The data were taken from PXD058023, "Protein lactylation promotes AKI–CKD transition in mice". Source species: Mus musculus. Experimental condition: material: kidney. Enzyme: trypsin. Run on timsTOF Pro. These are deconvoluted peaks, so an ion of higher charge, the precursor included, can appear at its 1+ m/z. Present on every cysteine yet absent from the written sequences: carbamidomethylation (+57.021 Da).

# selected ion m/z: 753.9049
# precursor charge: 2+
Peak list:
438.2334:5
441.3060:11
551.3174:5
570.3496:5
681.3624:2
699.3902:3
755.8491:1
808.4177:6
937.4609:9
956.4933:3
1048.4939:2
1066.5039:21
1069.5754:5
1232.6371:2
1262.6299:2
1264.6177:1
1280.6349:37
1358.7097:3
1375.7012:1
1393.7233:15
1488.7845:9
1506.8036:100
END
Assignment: ILK[hydroxyisobutyryl]EEQELYQK
Posterior probability: 0.90
Mods: hydroxyisobutyrylation on K3
Calculated mass: 1505.7977 Da
Error: -1.6 ppm
Matched intensity: 93%
Ions assigned:
mz,ion
1506.8036,precursor
1280.6349,y9
1066.5039,y8
1393.7233,y10
441.3060,b3
937.4609,y7
808.4177,y6
438.2334,y3
1069.5754,b8
570.3496,b4
551.3174,y4
699.3902,b5
956.4933,b7
1262.6299,y9-H2O
1232.6371,b9
1048.4939,y8-H2O
1375.7012,y10-H2O